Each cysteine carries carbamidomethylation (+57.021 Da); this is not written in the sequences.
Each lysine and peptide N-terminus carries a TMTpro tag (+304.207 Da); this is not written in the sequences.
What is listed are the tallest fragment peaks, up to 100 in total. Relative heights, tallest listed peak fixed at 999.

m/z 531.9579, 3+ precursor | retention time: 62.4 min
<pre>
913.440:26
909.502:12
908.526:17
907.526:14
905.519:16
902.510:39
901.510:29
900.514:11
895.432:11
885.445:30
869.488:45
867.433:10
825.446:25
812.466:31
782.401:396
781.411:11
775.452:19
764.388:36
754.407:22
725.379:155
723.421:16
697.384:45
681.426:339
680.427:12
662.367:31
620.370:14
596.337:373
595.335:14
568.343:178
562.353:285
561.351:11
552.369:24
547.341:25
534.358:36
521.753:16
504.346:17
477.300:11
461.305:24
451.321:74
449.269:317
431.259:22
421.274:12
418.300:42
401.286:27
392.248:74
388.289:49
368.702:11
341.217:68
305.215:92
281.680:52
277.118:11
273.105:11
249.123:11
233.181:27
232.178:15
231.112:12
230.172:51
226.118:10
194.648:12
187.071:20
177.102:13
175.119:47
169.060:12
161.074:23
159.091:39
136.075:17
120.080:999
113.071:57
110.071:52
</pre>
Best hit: SGFEGMFT[Dehydrated]K
Assignment confidence: 55%
Peak labels:
120.080  Imm-F
169.060  int. EG-H2O
187.071  int. EG
231.112  int. FT[Dehydrated]
249.123  int. FE-CO
277.118  int. FE
305.215  whole tag
341.217  y3++
392.248  b1
421.274  a2
431.259  b2-H2O
449.269  b2
451.321  y1
534.358  y2
568.343  a3
596.337  b3
681.426  y3
697.384  a4
725.379  b4
754.407  a5
764.388  b5-H2O
782.401  b5
812.466  y4
869.488  y5
885.445  a6
895.432  b6-H2O
913.440  b6

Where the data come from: Sample: Homo sapiens. Sample details: material: cells. Proteins were digested with trypsin. How were the ions fragmented? By HCD.